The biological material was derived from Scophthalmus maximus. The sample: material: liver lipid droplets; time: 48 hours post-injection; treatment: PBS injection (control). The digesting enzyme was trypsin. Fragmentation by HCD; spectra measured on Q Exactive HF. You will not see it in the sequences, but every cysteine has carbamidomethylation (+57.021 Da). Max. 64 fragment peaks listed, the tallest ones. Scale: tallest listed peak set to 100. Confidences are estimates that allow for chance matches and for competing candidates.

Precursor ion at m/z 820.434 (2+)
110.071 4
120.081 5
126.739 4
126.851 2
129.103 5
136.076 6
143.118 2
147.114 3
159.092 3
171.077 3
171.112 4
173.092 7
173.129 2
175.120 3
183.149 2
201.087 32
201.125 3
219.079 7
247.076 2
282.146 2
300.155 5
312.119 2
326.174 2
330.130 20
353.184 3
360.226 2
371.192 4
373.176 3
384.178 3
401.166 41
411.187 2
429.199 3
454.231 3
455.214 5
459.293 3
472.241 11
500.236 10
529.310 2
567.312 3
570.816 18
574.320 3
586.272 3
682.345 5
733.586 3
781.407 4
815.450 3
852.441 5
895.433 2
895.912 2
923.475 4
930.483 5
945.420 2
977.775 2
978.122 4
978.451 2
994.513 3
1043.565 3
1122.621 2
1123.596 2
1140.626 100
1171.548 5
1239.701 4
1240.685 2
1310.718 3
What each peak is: 129.103 y1-H2O; 143.118 internal AV-CO; 147.114 y1; 171.112 internal AV; 173.092 a2; 201.087 b2; 201.125 y2-NH3; 282.146 internal EAV-H2O; 300.155 internal EAV; 312.119 b3-H2O; 330.130 b3; 360.226 y4; 401.166 b4; 429.199 internal EEAV; 454.231 internal PLDQ; 459.293 y5; 472.241 a5; 500.236 b5; 567.312 internal PLDQL; 570.816 y11++; 574.320 y6; 682.345 internal PLDQLD; 930.483 y9; 1043.565 y10; 1122.621 y11-H2O; 1123.596 y11-NH3; 1140.626 y11; 1239.701 y12; 1310.718 y13
Match: AEEAVPLDQLDVAAAK (99%)
Modifications: none | Monoisotopic mass: 1638.8465 Da | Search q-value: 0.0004 | Precursor neutral mass: 1638.853 Da | Stretches of unproven order: A1-E2, D8-L10